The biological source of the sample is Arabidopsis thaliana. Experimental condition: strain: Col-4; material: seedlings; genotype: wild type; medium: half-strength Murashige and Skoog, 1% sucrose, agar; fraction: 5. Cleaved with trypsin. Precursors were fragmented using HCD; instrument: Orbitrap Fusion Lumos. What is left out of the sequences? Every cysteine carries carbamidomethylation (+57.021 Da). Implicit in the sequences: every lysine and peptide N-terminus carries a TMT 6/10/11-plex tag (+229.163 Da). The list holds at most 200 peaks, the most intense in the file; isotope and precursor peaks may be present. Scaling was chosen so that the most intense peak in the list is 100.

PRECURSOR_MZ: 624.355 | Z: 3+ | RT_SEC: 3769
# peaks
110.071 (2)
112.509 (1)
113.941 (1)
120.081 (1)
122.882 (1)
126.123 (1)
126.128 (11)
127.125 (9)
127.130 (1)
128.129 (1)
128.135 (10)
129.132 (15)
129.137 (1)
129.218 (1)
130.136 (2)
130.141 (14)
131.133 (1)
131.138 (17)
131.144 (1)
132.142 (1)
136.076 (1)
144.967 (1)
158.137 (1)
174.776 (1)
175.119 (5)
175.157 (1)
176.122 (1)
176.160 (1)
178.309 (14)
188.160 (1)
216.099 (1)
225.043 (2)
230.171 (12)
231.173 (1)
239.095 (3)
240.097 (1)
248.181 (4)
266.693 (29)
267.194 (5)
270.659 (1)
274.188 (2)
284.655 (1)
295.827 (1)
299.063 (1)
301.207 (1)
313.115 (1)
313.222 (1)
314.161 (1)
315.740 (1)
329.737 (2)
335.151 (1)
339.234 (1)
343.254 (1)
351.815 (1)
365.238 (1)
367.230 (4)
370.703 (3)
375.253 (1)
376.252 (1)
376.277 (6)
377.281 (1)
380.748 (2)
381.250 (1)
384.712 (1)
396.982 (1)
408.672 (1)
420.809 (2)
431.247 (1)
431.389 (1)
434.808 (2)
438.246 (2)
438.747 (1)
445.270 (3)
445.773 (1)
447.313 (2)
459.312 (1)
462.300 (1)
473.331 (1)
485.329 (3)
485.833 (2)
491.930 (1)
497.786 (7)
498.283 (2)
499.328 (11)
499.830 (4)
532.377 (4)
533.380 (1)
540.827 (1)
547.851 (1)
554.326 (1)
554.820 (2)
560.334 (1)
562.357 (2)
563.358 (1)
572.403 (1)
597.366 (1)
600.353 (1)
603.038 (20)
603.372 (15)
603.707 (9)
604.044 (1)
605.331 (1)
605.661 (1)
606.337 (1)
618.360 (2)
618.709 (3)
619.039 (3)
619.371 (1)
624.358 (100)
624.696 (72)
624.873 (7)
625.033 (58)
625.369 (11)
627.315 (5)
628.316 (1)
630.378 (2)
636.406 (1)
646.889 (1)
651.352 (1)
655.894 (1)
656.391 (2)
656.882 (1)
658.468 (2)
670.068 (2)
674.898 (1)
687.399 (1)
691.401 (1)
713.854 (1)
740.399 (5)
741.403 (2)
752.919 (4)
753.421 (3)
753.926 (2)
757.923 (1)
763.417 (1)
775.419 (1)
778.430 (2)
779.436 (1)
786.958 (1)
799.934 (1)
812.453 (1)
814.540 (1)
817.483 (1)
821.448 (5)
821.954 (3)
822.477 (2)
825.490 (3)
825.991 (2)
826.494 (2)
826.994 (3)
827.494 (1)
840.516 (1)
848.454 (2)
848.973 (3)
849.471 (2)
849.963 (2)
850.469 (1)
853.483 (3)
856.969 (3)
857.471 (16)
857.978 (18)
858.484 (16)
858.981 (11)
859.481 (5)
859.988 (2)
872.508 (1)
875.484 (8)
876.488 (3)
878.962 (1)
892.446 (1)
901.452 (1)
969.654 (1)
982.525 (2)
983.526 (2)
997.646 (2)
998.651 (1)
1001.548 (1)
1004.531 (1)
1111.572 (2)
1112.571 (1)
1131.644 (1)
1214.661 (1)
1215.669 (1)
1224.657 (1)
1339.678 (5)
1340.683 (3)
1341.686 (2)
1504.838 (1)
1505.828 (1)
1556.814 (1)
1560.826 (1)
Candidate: HMEIIEEIDKR - 0.99
PTMs: only the fixed ones | Intensity explained: 59% | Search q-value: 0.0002 | Residues whose order the peaks leave open: none
Fragment annotation: H immonium (110.071); reporter (126.123); reporter (126.128); reporter (127.125); reporter (127.130); reporter (128.129); reporter (128.135); reporter (129.132); reporter (129.137); reporter (130.136); reporter (130.141); reporter (131.133); reporter (131.138); reporter (131.144); reporter isotope (132.142); y1 (175.119); y1 isotope (176.122); cleaved tag (230.171); cleaved tag isotope (231.173); y2^2+ (266.693); y2^2+ isotope (267.194); b3^2+ (314.161); a1 (339.234); b1 (367.230); b4^2+ (370.703); y4^2+ (380.748); y4^2+ isotope (381.250); y5^2+ (445.270); y5^2+ isotope (445.773); y2 (532.377); y2 isotope (533.380); parent^3+ (624.358); parent^3+ isotope (624.696); parent^3+ 2nd isotope (625.033); parent^3+ 3rd isotope (625.369); b3 (627.315); b3 isotope (628.316); y3-17 (630.378); y9^2+ (687.399); b4 (740.399); b4 isotope (741.403); y10^2+ (752.919); y10^2+ isotope (753.421); y10^2+ 2nd isotope (753.926); a5 (825.490); a5 isotope (826.494); a5 2nd isotope (827.494); b10^2+ (848.973); b10^2+ isotope (849.471); b5 (853.483); y5-17 (872.508); b6 (982.525); b6 isotope (983.526); y6-17 (1001.548); b7 (1111.572); b7 isotope (1112.571); b8 (1224.657); b9 (1339.678); b9 isotope (1340.683); b9 2nd isotope (1341.686); y10 (1504.838)
Probably co-isolated: AKPLEPSEWK (3+, m/z 624.71): y1 (376.277); y2 (562.357); b2 (658.468); y3 (691.401); y4 (778.430); y5 (875.484); b5 (997.646); y6 (1004.531); y8 (1214.661)